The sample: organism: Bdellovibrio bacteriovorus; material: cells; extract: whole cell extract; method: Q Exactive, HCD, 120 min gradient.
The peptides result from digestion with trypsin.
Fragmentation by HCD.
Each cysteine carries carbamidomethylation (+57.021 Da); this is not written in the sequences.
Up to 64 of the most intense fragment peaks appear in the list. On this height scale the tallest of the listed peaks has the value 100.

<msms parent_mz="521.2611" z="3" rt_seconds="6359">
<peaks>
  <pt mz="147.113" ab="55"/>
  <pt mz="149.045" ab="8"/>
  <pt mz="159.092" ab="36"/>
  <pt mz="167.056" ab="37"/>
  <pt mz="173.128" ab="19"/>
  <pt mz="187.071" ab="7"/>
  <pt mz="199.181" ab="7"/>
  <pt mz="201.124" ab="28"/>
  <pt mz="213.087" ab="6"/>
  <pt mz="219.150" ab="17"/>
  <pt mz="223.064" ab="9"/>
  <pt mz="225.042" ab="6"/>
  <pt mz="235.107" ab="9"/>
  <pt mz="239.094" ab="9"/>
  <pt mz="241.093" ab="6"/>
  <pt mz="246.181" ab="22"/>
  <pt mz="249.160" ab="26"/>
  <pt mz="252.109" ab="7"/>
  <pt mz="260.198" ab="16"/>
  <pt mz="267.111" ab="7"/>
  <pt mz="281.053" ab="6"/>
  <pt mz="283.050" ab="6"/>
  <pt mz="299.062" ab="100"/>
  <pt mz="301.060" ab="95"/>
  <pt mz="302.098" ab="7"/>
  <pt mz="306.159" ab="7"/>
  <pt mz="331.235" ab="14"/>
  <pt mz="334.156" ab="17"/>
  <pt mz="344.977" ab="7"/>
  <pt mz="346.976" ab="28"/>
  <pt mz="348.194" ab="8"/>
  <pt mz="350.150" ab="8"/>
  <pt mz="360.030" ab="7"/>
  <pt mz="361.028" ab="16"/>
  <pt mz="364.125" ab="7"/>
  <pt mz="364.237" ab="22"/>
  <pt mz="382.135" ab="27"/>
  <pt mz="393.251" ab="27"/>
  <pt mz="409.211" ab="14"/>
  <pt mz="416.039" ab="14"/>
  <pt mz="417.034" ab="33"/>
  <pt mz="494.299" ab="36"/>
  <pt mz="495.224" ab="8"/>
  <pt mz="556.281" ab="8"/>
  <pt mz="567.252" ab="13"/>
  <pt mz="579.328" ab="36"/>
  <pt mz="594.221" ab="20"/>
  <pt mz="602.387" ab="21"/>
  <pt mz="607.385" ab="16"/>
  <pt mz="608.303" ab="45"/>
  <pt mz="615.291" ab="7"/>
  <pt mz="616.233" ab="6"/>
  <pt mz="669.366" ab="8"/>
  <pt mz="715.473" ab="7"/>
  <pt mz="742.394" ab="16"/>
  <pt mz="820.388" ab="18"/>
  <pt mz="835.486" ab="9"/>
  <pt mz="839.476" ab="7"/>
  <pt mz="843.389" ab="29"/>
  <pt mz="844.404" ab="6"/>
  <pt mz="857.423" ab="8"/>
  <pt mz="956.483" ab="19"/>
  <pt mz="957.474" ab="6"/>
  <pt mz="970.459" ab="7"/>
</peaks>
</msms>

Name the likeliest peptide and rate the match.
LIHEDPDYWFVK (0.99)

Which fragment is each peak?
147.11  y1
608.30  b5
159.09  immonium W
579.33  y4
382.14  internal-HED
393.25  y3
246.18  y2
364.24  b3
820.39  b7
742.39  y5
857.42  y6
495.22  internal-IHED
199.18  a2
364.13  internal-HED-H2O
Probably co-isolated: YINHSIDLIYAIK (3+), giving y2 260.20, y3 331.24, y4 494.30, y5 607.39, b5 615.29, b8 956.48